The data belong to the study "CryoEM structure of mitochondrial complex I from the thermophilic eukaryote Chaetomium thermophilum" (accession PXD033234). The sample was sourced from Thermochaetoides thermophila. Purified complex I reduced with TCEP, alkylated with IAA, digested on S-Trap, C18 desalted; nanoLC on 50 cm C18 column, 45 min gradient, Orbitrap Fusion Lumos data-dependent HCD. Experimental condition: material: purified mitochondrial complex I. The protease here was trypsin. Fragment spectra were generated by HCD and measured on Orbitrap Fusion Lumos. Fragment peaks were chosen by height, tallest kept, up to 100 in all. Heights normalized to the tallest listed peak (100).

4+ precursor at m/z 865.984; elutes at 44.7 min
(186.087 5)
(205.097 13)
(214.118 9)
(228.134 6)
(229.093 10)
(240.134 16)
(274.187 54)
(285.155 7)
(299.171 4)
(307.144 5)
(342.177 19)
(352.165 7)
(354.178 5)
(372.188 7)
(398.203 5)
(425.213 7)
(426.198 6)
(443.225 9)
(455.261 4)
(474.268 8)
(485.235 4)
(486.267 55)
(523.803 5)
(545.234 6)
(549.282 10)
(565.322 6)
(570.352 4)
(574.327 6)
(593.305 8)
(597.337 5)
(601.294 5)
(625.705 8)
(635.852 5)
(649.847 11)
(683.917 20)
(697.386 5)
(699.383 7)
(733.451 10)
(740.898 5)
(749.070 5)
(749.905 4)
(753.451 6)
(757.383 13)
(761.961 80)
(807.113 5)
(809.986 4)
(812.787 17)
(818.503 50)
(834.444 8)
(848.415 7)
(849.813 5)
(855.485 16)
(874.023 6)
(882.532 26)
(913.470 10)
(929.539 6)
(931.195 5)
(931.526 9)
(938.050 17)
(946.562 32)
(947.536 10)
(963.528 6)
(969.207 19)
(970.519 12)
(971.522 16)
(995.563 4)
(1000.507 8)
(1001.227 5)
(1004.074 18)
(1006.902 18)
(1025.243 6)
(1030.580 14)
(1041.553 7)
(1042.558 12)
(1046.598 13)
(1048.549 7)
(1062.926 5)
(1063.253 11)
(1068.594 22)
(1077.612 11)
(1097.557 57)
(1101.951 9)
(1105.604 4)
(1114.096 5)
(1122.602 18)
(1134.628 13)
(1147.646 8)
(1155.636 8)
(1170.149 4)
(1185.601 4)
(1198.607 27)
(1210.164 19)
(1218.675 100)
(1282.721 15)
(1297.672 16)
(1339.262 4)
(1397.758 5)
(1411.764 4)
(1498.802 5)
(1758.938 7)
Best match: ASVNALNNLKPANFDQQLGVNIIKNAITRPAR
Probability correct: 0.99
Calculated mass: 3459.9063 Da; Matched intensity: 55%; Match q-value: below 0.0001; Protein: Mitochondrial heat shock protein 60-like protein (CTHT_0006080, G0RYB3); Protein positions: 449-480; Organism: Chaetomium thermophilum; Precursor neutral mass: 3459.907 Da; Order not fixed by the main ion series: A1-V3, N21-I22, I23-R32
Peak annotations:
- 570.352: y10++
- 683.917: y12++
- 733.451: y13++
- 761.961: y14++
- 818.503: y15++
- 882.532: y16++
- 946.562: y17++
- 1004.074: y18++
- 1077.612: y19++
- 1134.628: y20++
- 1170.149: y21++
- 1218.675: y22++
- 812.787: y22+++
- 1282.721: y23++
- 855.485: y23+++
- 1339.262: y24++
- 931.195: y25+++
- 969.207: y26+++
- 1006.902: y27+++
- 1030.580: y28+++
- 1068.594: y29+++
- 372.188: b4
- 443.225: b5
- 597.337: b12++
- 913.470: b17++
- 753.451: y14-NH3++
- 809.986: y15-NH3++
- 874.023: y16-NH3++
- 938.050: y17-NH3++
- 995.563: y18-NH3++
- 1210.164: y22-NH3++
- 240.134: b3-H2O
- 354.178: b4-H2O
- 425.213: b5-H2O
- 426.198: b5-NH3
- 1105.604: b11-NH3
- 186.087: NA internal
- 214.118: VN internal
- 228.134: LN internal
- 229.093: NN internal
- 285.155: VNA internal
- 299.171: NAL internal
- 342.177: LNN internal
- 455.261: LNNL internal
- 485.235: DQQL internal
- 545.234: PANFD internal
- 931.526: y25+++ isotope